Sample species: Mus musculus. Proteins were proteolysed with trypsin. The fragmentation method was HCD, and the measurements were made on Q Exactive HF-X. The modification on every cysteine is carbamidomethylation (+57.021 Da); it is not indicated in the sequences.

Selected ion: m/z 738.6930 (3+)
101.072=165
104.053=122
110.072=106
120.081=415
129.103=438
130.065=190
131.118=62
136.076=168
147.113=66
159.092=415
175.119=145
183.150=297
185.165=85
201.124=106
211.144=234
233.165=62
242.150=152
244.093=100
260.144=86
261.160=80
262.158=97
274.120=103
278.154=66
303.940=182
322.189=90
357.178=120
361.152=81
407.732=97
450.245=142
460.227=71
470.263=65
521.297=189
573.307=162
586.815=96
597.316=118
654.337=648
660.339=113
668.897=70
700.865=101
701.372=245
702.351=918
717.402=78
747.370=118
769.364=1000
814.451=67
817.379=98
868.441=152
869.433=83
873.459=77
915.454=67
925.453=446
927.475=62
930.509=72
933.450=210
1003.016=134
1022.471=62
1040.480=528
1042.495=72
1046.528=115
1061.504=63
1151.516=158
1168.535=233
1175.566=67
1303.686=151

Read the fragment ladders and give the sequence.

The precursor sits at m/z 738.6930 with charge 3+, so the neutral mass is 2213.057 Da.

y ladder (C-terminus first), start = water + proton (19.018):
y1 175.119: +156.101 = R
y2 322.189: +147.070 = F
y3 450.245: +128.056 = Q
y4 597.316: +147.071 = F
y5 654.337: +57.021 = G
y6 769.364: +115.027 = D
y7 868.441: +99.077 = V
y8 925.453: +57.012 = G
y9 1040.480: +115.027 = D
y10 1168.535: +128.055 = Q
Mass difference, last y ion to MH+: 1045.53 = a gap (residues unknown)

Reading the b ions from the N-terminus, with a proton (1.007) as the start:
b2 260.144: +259.137 = possibly K + M (order not shown)
b4 460.227: +200.083 = possibly A + E (order not shown)
b5 573.307: +113.080 = L/I
b6 660.339: +87.032 = S
b7 747.370: +87.031 = S
b8 933.450: +186.080 = W
b9 1046.528: +113.078 = L/I

Partial sequence: [259.137][200.083]LSSWLQDGVDGFQFR. Leu and Ile weigh the same, so both are written L.

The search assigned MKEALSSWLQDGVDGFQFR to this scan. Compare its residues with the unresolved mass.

259.137 Da is MK, whose residues add up to 259.135.
200.083 Da is EA, whose residues add up to 200.080.
Its calculated mass is 2213.058 Da, and the precursor gives 2213.057.

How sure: near certain, 99%
Fragment annotation:
mz,ion
175.119,y1+
322.189,y2+
450.245,y3+
597.316,y4+
654.337,y5+
769.364,y6+
868.441,y7+
925.453,y8+
1040.480,y9+
1168.535,y10+
260.144,b2+
460.227,b4+
573.307,b5+
660.339,b6+
747.370,b7+
933.450,b8+
1046.528,b9+
1022.471,y9-H2O+
1151.516,y10-NH3+
278.154,b5-H2O++
201.124,LS internal
242.150,LQ internal
244.093,QD internal
274.120,SW internal
357.178,LQD internal
361.152,SSW internal
101.072,immonium Q
104.053,immonium M
120.081,immonium F
159.092,immonium W